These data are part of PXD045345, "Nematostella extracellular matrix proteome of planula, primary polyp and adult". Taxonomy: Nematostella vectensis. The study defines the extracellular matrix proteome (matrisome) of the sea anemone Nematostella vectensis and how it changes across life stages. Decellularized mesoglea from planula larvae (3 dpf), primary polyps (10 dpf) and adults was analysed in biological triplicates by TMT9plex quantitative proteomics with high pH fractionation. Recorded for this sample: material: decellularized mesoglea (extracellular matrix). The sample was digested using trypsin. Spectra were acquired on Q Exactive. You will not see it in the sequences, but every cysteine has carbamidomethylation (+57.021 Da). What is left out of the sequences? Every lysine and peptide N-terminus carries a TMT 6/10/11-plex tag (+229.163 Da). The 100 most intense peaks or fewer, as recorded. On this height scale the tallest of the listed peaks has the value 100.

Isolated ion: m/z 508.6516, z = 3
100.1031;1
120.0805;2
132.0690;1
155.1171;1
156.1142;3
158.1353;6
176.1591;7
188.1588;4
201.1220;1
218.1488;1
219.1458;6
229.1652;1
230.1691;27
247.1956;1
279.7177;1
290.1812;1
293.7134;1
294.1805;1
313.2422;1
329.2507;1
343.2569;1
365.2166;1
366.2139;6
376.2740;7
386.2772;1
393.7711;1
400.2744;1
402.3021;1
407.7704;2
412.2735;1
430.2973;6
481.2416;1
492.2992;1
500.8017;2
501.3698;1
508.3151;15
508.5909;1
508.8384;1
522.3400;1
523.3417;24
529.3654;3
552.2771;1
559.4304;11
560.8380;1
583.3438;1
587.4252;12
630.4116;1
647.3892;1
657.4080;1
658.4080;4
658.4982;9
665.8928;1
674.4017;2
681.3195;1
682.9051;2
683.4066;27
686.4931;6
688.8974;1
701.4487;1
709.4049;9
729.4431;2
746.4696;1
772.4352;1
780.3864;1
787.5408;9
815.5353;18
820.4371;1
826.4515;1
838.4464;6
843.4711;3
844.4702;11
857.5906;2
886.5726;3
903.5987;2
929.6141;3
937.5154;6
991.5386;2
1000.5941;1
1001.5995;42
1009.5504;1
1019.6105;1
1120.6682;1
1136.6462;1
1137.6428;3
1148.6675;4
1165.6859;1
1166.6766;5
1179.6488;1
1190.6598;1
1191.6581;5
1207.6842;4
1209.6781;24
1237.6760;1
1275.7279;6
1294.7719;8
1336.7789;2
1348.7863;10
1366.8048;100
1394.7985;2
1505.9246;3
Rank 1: KVEADFK (confidence 99%)
Formula: C62[13C]12H121N12[15N]3O18
Theoretical neutral mass: 1522.9328 Da
Precursor error: +0.1 ppm
Matched intensity: 37%
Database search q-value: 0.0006
Protein match: EF-hand domain-containing protein (NEMVEDRAFT_v1g160634, A7RMQ2)
Residues: 49-55
Precursor neutral mass: 1522.933 Da
Order taken from the database: none
Annotation:
m/z 120.08: imm(F)
m/z 230.17: whole tag
m/z 376.27: y1
m/z 492.30: b5-H2O++
m/z 523.34: y2
m/z 559.43: a1
m/z 587.43: b1
m/z 658.50: a2
m/z 686.49: b2
m/z 709.40: y4
m/z 787.54: a3
m/z 815.54: b3
m/z 820.44: y5-H2O
m/z 838.45: y5
m/z 886.57: b4
m/z 937.52: y6
m/z 1001.60: b5
m/z 1120.67: a6
m/z 1148.67: b6